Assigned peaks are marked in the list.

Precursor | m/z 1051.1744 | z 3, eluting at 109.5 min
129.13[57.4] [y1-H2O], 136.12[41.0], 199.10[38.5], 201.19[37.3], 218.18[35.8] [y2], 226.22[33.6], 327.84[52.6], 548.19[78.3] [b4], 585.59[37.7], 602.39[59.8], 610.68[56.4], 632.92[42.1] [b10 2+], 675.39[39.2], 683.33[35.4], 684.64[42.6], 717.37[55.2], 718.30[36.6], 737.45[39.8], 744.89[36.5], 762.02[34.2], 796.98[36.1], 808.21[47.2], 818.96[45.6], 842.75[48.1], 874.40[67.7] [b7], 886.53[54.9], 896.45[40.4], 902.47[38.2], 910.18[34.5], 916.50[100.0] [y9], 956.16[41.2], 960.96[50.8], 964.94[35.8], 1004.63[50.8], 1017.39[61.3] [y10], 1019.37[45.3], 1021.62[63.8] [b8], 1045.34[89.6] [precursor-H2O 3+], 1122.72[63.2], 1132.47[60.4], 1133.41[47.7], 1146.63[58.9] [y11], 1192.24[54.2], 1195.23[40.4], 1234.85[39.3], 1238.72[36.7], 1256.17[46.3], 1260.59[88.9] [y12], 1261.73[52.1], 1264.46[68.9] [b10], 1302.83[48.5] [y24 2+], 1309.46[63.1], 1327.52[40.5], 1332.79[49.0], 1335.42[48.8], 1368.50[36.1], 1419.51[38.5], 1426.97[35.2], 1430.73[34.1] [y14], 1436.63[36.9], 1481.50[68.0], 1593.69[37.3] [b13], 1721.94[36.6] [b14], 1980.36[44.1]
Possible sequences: {"ERFDPTQFQDCIIQGLNETGNDLEAVAK": "probable"}
Mods: none
Molecular formula: C135H211N37O48S
Share of listed intensity explained: 31%
Bond coverage: 11 of 27
Measured neutral mass: 3150.501 Da

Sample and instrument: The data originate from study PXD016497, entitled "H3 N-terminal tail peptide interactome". The specimen is from Xenopus laevis. enzyme=trypsin. The fragmentation method was HCD, and the measurements were made on Orbitrap Fusion. Fragments were measured at unit resolution, so match them within 0.5 m/z.